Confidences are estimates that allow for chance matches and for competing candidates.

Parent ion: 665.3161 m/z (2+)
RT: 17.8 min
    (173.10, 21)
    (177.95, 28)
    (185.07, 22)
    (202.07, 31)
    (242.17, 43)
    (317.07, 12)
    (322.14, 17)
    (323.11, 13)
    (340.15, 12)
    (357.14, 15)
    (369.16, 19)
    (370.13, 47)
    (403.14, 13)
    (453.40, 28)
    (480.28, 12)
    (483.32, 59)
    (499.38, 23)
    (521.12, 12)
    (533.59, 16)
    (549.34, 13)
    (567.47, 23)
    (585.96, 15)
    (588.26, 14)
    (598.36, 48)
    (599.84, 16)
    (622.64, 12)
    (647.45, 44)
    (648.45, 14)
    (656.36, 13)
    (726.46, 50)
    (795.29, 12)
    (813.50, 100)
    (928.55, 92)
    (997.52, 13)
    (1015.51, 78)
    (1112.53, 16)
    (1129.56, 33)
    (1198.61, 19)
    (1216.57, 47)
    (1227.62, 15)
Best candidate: LSNSDSQDIQGR(+10) (99%)
Modifications: a heavy SILAC label on R12 | Formula: C45[13C]6H86N14[15N]4O23 | Mass error: -1.5 ppm | Share of listed intensity explained: 65% | Taxon: Homo sapiens | Measured neutral mass: 1328.618 Da | Order not shown by the fragments: none
Interpreted peaks:
| m/z | ion |
|---|---|
| 173.10 | a2+ |
| 185.07 | y1+ |
| 242.17 | y2+ |
| 370.13 | y3+ |
| 483.32 | y4+ |
| 499.38 | y9-H2O++ or b5-H2O+ |
| 598.36 | y5+ |
| 599.84 | y11-H2O++ |
| 656.36 | precursor-H2O++ |
| 726.46 | y6+ |
| 813.50 | y7+ |
| 928.55 | y8+ |
| 997.52 | y9-H2O+ |
| 1015.51 | y9+ |
| 1112.53 | y10-NH3+ |
| 1129.56 | y10+ |
| 1198.61 | y11-H2O+ |
| 1216.57 | y11+ |

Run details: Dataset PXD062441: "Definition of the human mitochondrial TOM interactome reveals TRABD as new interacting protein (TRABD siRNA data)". Taxon: Homo sapiens. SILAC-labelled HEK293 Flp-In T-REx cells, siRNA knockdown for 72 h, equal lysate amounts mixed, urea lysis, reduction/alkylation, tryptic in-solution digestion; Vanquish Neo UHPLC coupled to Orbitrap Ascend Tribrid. Digest: trypsin. Mass spectrometer: Orbitrap Ascend. Fragmentation method: HCD. The fragment scans are low resolution (about ±0.5 m/z).